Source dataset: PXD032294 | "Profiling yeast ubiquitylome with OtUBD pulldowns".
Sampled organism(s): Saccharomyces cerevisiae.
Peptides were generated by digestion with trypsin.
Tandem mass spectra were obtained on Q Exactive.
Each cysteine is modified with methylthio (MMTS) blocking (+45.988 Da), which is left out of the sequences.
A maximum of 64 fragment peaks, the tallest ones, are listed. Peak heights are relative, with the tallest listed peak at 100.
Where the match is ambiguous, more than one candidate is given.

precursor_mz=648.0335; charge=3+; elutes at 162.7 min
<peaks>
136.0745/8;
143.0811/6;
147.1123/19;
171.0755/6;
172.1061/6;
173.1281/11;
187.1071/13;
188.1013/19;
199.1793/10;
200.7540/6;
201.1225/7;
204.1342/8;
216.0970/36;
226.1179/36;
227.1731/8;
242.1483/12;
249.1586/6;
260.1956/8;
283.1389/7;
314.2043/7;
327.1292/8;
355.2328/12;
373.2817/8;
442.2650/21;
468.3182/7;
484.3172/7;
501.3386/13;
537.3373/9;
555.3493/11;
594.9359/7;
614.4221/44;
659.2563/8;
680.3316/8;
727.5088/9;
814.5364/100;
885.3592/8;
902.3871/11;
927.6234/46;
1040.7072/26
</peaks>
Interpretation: NTESSTGPQLLSIIQIIK
ID confidence: very strong
Theoretical neutral mass: 1941.0783 Da
Mass error: +0.2 ppm
Intensity explained: 84%
Bond coverage: 10 of 17
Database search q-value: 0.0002
Protein match: Alpha-factor-transporting ATPase (STE6, P12866)
Position in protein: 688-705
Organism: Saccharomyces cerevisiae
Observed mass: 1941.079 Da
Explained peaks:
147.1123  y1
173.1281  internal-LS-CO
188.1013  a2
199.1793  internal-LL-CO
201.1225  internal-LS
216.0970  b2
226.1179  internal-PQ
227.1731  internal-LL
242.1483  internal-QL
260.1956  y2
283.1389  internal-GPQ
314.2043  internal-LLS
327.1292  b3-H2O
355.2328  internal-QLL
373.2817  y3
442.2650  internal-QLLS
468.3182  internal-IIQI
484.3172  y4-NH3
501.3386  y4
614.4221  y5
659.2563  b7-H2O
727.5088  y6
814.5364  y7
885.3592  b9-NH3
902.3871  b9
927.6234  y8
1040.7072  y9